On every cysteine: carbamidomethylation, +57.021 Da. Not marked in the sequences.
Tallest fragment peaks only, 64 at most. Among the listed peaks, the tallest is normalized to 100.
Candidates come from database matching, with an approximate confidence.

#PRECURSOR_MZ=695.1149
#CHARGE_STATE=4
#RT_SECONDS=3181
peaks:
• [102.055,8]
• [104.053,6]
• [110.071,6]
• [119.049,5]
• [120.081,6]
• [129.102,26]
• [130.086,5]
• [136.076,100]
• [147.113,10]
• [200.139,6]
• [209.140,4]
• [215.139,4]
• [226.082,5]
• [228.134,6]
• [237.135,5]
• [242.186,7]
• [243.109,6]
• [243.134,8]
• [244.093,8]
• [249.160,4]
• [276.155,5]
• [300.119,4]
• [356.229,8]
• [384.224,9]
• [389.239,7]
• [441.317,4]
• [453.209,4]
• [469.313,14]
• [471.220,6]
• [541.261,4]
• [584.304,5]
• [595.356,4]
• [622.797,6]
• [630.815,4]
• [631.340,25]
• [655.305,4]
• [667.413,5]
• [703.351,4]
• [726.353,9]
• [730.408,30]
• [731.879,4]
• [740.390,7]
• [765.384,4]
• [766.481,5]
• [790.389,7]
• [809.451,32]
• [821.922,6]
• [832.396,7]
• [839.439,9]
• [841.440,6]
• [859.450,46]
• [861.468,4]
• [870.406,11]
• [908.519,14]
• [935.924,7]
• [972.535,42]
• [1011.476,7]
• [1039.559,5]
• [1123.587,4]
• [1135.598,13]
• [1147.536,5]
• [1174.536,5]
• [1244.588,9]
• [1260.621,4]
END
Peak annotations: {"102.055": "Imm-E", "129.102": "y1-H2O", "130.086": "y1-NH3", "136.076": "Imm-Y", "147.113": "y1", "200.139": "int. NI-CO", "215.139": "int. LE-CO", "226.082": "int. NE-H2O", "228.134": "int. NI", "242.186": "b2", "243.109": "int. NQ", "243.134": "int. LE", "244.093": "int. NE", "276.155": "y2", "356.229": "b3", "389.239": "y3", "441.317": "a4", "469.313": "b4", "471.220": "int. NENL", "541.261": "int. PTVNE", "631.340": "y5", "655.305": "int. PTVNEN", "667.413": "b6", "730.408": "y6", "731.879": "b13-NH3^2", "740.390": "b13^2", "766.481": "b7", "821.922": "b14^2", "841.440": "y7-H2O", "859.450": "y7", "972.535": "y8", "1135.598": "y9"}
Suggested sequence: LKNIPTVNENLENYYLEVNQLEK [firm, 99%]
Molecular formula: C124H197N31O41
Theoretical neutral mass: 2776.4283 Da
Precursor mass error: +0.8 ppm
Share of listed intensity explained: 67%
Bond coverage: 14 of 22
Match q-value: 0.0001
From protein: Lumican (LUM, P51884)
Organism: Homo sapiens
Residues the ladder does not order: L1-K2, P5-T6, N8-N13, N19-Q20
Likely also present: LVRPEVDVMCTAFHDNEETFLKK, charge 4, m/z 695.35; its peaks: b5 595.356, b7 809.451, b8 908.519, b9 1039.559, y10 1260.621

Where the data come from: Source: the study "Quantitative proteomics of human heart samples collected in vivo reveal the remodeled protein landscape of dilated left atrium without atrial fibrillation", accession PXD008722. The specimen is from Homo sapiens. Recorded for this sample: material: right atrium biopsy; clinical group: mitral valve regurgitation; fraction: 8. enzyme=trypsin. Mass spectrometer Q Exactive, fragmentation HCD.